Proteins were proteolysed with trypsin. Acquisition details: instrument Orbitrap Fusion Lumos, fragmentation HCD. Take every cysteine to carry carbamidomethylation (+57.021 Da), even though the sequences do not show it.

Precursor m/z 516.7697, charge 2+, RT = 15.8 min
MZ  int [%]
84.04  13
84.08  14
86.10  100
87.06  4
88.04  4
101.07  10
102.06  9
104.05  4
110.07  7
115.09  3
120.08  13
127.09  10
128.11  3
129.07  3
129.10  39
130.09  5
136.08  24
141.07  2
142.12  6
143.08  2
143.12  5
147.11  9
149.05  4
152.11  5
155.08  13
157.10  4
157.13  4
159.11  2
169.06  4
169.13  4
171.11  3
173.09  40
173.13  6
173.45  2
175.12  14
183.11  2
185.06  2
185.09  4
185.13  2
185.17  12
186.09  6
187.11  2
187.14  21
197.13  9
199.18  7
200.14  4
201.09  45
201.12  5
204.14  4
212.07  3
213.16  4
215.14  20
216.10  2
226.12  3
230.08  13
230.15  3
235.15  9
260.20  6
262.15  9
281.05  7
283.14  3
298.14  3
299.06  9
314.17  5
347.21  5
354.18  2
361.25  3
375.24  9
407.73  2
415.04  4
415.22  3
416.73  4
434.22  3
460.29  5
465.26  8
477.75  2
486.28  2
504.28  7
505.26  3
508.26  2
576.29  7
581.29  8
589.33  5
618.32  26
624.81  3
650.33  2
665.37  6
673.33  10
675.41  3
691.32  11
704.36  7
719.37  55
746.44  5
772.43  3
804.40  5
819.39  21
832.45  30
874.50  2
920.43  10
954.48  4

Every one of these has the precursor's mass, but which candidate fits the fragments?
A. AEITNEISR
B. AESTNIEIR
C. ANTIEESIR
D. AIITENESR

A; AEITNEISR. Tally of matched b and y ions: 11 for A, 4 for B, 4 for C and 3 for D.

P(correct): 99%
Assigned peaks:
Imm-E-H2O	84.04
Imm-L/I	86.10
Imm-N	87.06
Imm-E	102.06
a2+	173.09
y1+	175.12
b2+	201.09
y2+	262.15
b3+	314.17
y3+	375.24
y7-H2O++	407.73
b4+	415.22
y7++	416.73
y4+	504.28
precursor-NH3++	508.26
y5+	618.32
y6+	719.37
y7+	832.45